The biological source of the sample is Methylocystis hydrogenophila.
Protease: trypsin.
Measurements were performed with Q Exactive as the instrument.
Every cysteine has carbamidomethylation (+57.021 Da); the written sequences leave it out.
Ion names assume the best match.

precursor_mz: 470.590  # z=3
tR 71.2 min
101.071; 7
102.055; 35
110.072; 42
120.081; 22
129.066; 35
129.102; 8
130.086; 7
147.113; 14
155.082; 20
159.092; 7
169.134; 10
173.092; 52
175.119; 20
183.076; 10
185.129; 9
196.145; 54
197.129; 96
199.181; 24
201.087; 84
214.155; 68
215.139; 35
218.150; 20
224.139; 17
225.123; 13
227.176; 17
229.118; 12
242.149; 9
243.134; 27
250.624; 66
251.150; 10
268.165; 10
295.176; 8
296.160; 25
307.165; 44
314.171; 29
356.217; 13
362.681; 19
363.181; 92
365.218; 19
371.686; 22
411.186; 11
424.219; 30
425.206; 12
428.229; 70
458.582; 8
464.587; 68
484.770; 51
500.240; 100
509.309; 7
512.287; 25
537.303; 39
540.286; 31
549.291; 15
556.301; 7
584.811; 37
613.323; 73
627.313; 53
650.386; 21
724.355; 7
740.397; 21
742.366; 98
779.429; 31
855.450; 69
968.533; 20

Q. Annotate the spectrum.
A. 175.119 (y1 +R), 363.181 (y3 +GM), 500.240 (y4 +H), 250.624 (y4^2), 613.323 (y5 +L), 307.165 (y5^2), 742.366 (y6 +E), 371.686 (y6^2), 855.450 (y7 +L), 428.229 (y7^2), 968.533 (y8 +I), 484.770 (y8^2), 549.291 (y9^2 +E), 584.811 (y10^2 +A), 242.149 (b2 +QI), 724.355 (y6-18), 362.681 (y6-18^2), 540.286 (y9-18^2), 224.139 (b2-18), 225.123 (b2-17), 295.176 (b3-18), 296.160 (b3-17), 424.219 (b4-18), 425.206 (b4-17), 537.303 (b5-18), 650.386 (b6-18), 779.429 (b7-18), 101.071 (a1), 214.155 (a2), 464.587 (prec-18^3), 173.092 (int(AE-28)), 183.076 (int(AE-18)), 185.129 (int(IA)), 199.181 (int(IL-28)), 201.087 (int(AE)), 215.139 (int(EI-28)), 227.176 (int(IL)), 243.134 (int(EI)), 251.150 (int(LH)), 314.171 (int(IAE)), 356.217 (int(EIL)), 102.055 (Imm-E), 110.072 (Imm-H)

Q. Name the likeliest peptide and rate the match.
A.
* QIAEILELHGMR (very strong)

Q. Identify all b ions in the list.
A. b2.